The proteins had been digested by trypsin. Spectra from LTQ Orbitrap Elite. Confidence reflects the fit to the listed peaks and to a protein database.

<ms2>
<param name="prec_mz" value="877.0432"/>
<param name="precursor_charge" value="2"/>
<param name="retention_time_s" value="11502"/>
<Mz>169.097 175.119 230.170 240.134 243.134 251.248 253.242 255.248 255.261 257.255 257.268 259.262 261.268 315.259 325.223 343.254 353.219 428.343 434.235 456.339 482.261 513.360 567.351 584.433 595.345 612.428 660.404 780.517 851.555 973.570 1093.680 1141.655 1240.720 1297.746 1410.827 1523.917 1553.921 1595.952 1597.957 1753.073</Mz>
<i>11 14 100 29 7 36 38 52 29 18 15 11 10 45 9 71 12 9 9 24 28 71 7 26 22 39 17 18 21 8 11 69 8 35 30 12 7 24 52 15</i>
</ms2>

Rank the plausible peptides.
  [TMT6plex]-LIGVPAALELITTGR (firm)

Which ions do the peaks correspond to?
* 175.119 = y1+
* 434.235 = y4+
* 660.404 = y6+
* 973.570 = y9+
* 1141.655 = y11+
* 1240.720 = y12+
* 1297.746 = y13+
* 1410.827 = y14+
* 343.254 = b1+
* 456.339 = b2+
* 513.360 = b3+
* 612.428 = b4+
* 780.517 = b6+
* 851.555 = b7+
* 1093.680 = b9+
* 315.259 = a1+
* 428.343 = a2+
* 584.433 = a4+
* 1753.073 = precursor+
* 169.097 = internal PA
* 240.134 = internal PAA
* 243.134 = internal LE
* 353.219 = internal PAAL
* 482.261 = internal PAALE
* 595.345 = internal PAALEL
* 230.170 = intact tag